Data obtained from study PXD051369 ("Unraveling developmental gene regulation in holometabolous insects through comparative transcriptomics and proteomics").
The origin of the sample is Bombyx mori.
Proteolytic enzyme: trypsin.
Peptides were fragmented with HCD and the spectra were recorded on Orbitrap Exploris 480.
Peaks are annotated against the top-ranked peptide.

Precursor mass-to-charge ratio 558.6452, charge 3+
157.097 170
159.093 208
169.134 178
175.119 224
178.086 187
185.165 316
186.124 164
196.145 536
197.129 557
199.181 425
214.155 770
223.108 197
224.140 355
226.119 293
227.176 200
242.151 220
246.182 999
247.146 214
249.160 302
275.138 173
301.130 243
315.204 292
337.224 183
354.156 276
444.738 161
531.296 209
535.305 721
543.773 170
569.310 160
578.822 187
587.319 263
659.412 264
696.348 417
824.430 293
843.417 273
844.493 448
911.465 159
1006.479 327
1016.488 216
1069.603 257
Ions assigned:
* 246.182 = y2
* 659.412 = y5
* 844.493 = y7
* 1069.603 = y9
* 535.305 = y9 2+
* 578.822 = y10 2+
* 242.151 = b2
* 224.140 = b2-H2O
* 337.224 = b3-H2O
* 587.319 = b5-H2O
* 214.155 = a2
Proposed peptide: QIIYSPQNAK(cam)IDVK - long shot
Precursor neutral mass: 1672.914 Da